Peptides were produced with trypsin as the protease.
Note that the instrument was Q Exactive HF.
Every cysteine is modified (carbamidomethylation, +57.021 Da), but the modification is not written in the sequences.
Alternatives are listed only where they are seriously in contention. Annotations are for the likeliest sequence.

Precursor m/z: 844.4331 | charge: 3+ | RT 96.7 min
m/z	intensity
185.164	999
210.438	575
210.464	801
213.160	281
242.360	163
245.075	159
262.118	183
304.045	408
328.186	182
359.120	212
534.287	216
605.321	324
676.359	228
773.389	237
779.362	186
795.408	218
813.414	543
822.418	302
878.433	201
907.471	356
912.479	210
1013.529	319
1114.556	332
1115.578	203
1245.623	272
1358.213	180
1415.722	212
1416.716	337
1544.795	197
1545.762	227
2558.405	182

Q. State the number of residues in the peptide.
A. The peptide has 24 residues.

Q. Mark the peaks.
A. 534.287 = y5 | 605.321 = y6 | 676.359 = y7 | 813.414 = y8 | 912.479 = y9 | 1013.529 = y10 | 1245.623 = y12 | 1415.722 = y14 | 822.418 = y16 2+ | 907.471 = y18 2+ | 213.160 = b2 | 328.186 = b3 | 795.408 = y8-H2O | 185.164 = a2 | 245.075 = DE internal | 262.118 = NF internal | 359.120 = DEN internal | 1416.716 = y14 iso1

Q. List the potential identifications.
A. VIDENFGLVEGLMTTVHAATGTQK
Reliability: 99%

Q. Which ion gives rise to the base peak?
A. That peak, m/z 185.164, is a2: the first 2 residues (VI), charge 1+, minus CO.